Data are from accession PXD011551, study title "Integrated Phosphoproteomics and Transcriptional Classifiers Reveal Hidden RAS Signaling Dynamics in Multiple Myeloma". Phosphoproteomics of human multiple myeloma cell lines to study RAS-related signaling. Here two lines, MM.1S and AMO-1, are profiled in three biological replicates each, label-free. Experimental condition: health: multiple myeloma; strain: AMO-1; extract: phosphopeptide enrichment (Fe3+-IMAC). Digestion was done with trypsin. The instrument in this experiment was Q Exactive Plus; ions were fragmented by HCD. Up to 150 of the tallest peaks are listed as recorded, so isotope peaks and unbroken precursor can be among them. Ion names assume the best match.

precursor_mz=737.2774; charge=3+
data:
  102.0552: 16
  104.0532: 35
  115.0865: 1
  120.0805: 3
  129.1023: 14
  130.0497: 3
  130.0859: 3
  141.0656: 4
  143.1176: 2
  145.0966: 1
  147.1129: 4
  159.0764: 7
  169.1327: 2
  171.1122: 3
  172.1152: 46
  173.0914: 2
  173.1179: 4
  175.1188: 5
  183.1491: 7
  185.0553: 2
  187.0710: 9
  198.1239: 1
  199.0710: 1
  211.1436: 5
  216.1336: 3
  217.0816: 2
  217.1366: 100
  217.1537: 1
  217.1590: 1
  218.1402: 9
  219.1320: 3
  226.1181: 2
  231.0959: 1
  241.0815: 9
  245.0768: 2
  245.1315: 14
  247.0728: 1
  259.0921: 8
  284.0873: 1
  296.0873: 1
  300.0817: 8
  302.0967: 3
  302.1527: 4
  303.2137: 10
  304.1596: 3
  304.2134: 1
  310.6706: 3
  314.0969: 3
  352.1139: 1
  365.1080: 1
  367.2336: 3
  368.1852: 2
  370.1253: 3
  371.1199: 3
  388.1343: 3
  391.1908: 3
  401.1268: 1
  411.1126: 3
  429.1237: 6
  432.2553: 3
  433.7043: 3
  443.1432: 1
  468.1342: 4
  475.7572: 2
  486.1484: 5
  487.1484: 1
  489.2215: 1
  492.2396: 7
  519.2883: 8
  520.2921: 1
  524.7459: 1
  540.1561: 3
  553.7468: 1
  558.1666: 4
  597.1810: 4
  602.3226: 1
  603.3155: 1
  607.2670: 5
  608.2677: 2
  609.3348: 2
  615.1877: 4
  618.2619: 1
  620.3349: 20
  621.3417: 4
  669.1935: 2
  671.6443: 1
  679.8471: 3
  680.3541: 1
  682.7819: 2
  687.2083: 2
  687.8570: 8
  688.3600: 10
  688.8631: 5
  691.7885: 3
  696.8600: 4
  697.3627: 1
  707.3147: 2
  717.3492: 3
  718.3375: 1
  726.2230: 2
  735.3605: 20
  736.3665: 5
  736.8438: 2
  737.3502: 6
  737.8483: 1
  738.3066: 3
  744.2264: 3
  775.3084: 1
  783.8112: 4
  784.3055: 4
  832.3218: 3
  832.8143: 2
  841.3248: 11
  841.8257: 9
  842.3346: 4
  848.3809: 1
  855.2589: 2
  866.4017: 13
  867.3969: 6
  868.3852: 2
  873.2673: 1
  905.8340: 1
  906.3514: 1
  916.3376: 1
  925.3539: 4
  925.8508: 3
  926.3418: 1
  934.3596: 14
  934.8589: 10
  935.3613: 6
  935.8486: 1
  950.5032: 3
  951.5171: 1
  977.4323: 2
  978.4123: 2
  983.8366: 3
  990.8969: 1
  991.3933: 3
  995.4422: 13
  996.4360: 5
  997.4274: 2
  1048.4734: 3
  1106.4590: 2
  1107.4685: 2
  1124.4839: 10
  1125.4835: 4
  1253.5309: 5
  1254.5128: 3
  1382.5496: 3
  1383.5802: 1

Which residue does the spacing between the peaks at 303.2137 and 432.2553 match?
The gap amounts to 129.0416; the matching residue is glutamate (E) at residue mass 129.0426.

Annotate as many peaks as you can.
imm(E)	102.0552
imm(M)	104.0532
y1-H2O+	129.1023
y1-NH3+	130.0859
int(LG-CO)	143.1176
y1+	147.1129
int(GE-CO)	159.0764
int(LG)	171.1122
int(GE)	187.0710
int(DT-H2O)	199.0710
int(DT)	217.0816
a2+	217.1366
a2+ iso1	218.1402
int(EE-CO)	231.0959
int(EE-H2O)	241.0815
int(ED)	245.0768
b2+	245.1315
int(MD)	247.0728
int(EE)	259.0921
int(GED-H2O)	284.0873
int(GED)	302.0967
b3+	302.1527
y2+	303.2137
y5++	310.6706
y6++	368.1852
int(EEE-H2O)	370.1253
int(EEE)	388.1343
y3+	432.2553
y7++	433.7043
y8-H2O++	489.2215
y4+	519.2883
y4+ iso1	520.2921
y9-H2O++	553.7468
y5-H2O+	602.3226
y10-H2O++	618.2619
y5+	620.3349
y5+ iso1	621.3417
y11-H2O++	682.7819
y11++	691.7885
y6-H2O+	717.3492
y6-NH3+	718.3375
y6+	735.3605
y6+ iso1	736.3665
y13-H3PO4++	783.8112
y14-H3PO4++	841.3248
y14-H3PO4++ iso1	841.8257
y14-H3PO4++ iso2	842.3346
y7+	866.4017
y16-H3PO4++	934.3596
y16-H3PO4++ iso1	934.8589
y16-H3PO4++ iso2	935.3613
y8-H2O+	977.4323
y8-NH3+	978.4123
y17-H3PO4++	990.8969
y8+	995.4422
y9+	1124.4839
y9+ iso1	1125.4835
y10+	1253.5309

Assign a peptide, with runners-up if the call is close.
MLGEDS(ph)DEEEEMDTSERK
Confidence: firm
Alternatives: none

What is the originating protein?
Kanadaptin (SLC4A1AP, Q9BWU0), residues 253 to 270.

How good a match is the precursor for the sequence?
We calculate m/z 737.2765, so the error is +1.3 ppm.